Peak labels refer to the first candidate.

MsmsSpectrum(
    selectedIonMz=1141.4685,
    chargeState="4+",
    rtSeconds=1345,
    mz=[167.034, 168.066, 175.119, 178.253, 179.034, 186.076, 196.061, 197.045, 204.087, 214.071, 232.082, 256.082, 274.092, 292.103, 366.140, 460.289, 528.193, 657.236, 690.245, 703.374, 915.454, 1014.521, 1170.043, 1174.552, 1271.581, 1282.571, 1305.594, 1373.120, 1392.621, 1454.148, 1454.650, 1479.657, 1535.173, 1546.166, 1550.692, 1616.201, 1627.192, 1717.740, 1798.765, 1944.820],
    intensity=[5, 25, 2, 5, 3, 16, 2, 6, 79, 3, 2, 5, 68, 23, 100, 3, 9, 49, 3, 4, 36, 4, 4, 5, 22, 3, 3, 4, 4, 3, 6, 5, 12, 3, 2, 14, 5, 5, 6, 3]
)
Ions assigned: {"175.12": "y1", "460.29": "y4", "703.37": "y6", "915.45": "y8", "1014.52": "y9", "1174.55": "y10", "1305.59": "y11", "1392.62": "y12", "1479.66": "y13", "1550.69": "y14", "168.07": "HexNAc-2H2O", "186.08": "HexNAc-H2O", "204.09": "HexNAc", "366.14": "HexHexNAc", "528.19": "Hex2HexNAc", "1170.04": "Y0++", "1271.58": "Y1++", "1373.12": "Y2++", "1454.15": "Y3++", "1535.17": "Y4++", "1616.20": "Y5++", "1454.65": "Y3++ isotope"}
Best candidate: GLTFQQNASSMC[+57.0215]VPDQDTAIR with an N-glycan of about 2223 Da, composition not settled, taking the precursor as the M+1 isotope peak [probable, 90%]
Measured neutral mass: 4561.845 Da

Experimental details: Sample from Homo sapiens. Digestion enzyme: trypsin. Instrument = Orbitrap Fusion Lumos; fragmentation = HCD.